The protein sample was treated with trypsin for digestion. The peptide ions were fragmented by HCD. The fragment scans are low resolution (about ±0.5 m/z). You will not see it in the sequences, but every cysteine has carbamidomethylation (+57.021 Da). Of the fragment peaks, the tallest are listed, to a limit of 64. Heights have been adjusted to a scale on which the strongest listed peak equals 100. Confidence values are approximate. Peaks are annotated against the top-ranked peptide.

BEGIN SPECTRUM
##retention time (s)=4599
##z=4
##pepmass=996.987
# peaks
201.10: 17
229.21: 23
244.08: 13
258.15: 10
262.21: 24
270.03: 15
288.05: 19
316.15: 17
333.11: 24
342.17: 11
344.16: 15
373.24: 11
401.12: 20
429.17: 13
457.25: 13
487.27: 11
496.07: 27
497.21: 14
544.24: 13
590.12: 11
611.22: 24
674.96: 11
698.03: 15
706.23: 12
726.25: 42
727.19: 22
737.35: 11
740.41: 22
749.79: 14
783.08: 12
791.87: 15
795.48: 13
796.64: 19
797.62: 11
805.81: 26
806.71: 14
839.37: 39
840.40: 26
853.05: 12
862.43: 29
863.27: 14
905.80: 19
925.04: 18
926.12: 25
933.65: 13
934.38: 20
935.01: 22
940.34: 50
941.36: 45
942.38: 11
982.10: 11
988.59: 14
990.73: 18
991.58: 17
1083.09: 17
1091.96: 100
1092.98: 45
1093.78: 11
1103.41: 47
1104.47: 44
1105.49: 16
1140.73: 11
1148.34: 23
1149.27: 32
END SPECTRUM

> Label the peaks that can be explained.
262.21 y_2
333.11 y_3
496.07 y_4
611.22 y_5
726.25 y_6
839.37 y_7
940.34 y_8
1103.41 y_9
288.05 b_3
401.12 b_4
795.48 b_8
934.38 b_18^2+
990.73 b_19^2+
1091.96 b_21^2+
1148.34 b_22^2+
244.08 y_2-H2O
270.03 b_3-H2O
925.04 b_18-H2O^2+
727.19 y_6 M+1
840.40 y_7 M+1

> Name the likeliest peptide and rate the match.
ASEIVSAHKEEIDSILSGISDIIDLDMYTLDDYADK
Confidence in the match: very high

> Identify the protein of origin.
Toxin YwqJ (ywqJ, P96722), residues 111 to 146.

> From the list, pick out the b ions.
b3, b4, b8, b18, b19, b21 and b22.

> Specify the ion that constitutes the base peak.
The signal at m/z 1091.96 corresponds to b_21^2+, namely the first 21 residues (ASEIVSAHKEEIDSILSGISD), charge 2+.